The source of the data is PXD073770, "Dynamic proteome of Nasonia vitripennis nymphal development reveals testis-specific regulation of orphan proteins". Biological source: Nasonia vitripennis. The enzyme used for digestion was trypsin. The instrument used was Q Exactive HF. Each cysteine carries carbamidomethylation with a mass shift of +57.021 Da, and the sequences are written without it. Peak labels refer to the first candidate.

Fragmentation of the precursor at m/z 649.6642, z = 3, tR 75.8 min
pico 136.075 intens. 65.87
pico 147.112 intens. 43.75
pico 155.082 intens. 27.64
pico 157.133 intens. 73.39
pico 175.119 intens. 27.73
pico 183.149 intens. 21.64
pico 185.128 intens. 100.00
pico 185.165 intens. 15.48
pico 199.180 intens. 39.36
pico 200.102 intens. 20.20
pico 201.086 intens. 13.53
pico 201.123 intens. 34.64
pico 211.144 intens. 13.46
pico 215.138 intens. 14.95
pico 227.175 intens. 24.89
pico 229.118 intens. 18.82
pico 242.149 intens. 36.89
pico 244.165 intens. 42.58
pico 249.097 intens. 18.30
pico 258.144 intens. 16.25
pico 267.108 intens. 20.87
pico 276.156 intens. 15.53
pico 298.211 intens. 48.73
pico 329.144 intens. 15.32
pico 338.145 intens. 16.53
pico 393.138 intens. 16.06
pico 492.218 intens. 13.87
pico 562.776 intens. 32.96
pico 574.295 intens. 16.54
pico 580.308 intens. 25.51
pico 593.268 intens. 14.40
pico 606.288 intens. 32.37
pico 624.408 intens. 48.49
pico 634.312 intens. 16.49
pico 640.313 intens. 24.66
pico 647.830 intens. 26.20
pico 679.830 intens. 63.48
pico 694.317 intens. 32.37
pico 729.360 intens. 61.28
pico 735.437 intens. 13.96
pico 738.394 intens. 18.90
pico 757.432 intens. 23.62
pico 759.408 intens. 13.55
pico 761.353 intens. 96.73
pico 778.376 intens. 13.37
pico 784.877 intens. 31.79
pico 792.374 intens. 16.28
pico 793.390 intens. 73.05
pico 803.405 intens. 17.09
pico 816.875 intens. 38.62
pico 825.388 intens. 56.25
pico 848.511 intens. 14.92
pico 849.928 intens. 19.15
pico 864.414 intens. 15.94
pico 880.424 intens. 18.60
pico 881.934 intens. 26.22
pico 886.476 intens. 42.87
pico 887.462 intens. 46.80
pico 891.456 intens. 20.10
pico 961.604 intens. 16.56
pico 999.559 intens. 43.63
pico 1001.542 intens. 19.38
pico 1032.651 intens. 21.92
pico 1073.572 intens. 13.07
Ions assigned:
ion	m/z
b2	185.128
y12++	761.353
a2	157.133
y13-CH4SO++	793.390
immonium Y	136.075
y11++	679.830
y12-CH4SO++	729.360
y13++	825.388
b3	298.211
y13-NH3++	816.875
y9++	562.776
y10++	606.288
y1	175.119
y14++	881.934
y11-CH4SO++	647.830
y14-CH4SO++	849.928
y10-CH4SO++	574.295
Top candidate: ALIQYFSPYLSADM[Oxidation]RR (confidence 90%)
Mods: oxidation on M14
Formula: C88H135N23O25S
Calculated monoisotopic mass: 1945.9720 Da
Intensity explained: 44%
Cleavages seen: 7 of 15
Source protein: PCI domain-containing protein (A0A7M7M1Y4)
Protein's organism: Nasonia vitripennis
Neutral mass: 1945.971 Da
Stretches of unproven order: A1-L2, P8-R15